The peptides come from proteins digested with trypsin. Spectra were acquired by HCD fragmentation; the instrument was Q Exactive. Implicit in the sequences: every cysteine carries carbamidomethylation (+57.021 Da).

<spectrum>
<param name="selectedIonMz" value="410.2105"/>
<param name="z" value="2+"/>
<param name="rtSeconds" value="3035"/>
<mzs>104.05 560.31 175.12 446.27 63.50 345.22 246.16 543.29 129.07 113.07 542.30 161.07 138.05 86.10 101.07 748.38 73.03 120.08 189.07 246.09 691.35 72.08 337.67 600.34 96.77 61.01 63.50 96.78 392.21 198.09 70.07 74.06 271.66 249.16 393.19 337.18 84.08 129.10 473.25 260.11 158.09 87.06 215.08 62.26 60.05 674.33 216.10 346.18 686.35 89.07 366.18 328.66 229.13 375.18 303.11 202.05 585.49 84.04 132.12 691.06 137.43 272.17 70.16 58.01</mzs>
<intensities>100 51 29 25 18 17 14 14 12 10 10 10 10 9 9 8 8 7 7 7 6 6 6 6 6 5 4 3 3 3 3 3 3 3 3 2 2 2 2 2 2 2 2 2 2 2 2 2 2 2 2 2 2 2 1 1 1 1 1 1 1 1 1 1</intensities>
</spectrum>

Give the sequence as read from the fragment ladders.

The neutral mass calculated from the precursor m/z 410.2105 and charge 2+ is 818.406 Da.

For the y series, read from the C-terminus and start from water plus a proton (19.018):
y1 175.12: +156.10 = R
y2 246.16: +71.04 = A
y3 345.22: +99.06 = V
y4 446.27: +101.05 = T
y5 560.31: +114.04 = N
y6 691.35: +131.04 = M
y7 748.38: +57.03 = G
Between the last y ion and the whole peptide (MH+): 71.03 = A

b ions in order from the N-terminus, measured from a proton (1.007):
b ion 129.07: +128.06 = a mass that would fit Q, or A + G
b ion 260.11: +131.04 = M

The peptide in the match is AGMNTVAR, at 818.407 Da by calculation.

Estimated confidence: confident
Annotation: y1 +R = 175.12; y2 +A = 246.16; y3 +V = 345.22; y4 +T = 446.27; y5 +N = 560.31; y6 +M = 691.35; y6(2+) = 346.18; y7 +G = 748.38; b2 +AG = 129.07; b3 +M = 260.11; y1-NH3 = 158.09; y2-NH3 = 229.13; y5-H2O = 542.30; y5-NH3 = 543.29; y5-H2O(2+) = 271.66; y6-NH3 = 674.33; y6-H2O(2+) = 337.18; y6-NH3(2+) = 337.67; y7-NH3(2+) = 366.18; a2 = 101.07; int. GM-CO = 161.07; int. GM = 189.07; int. NT-H2O = 198.09; int. NT = 216.10; int. MN = 246.09; int. GMN = 303.11; imm V = 72.08; imm T = 74.06; imm N = 87.06; imm M = 104.05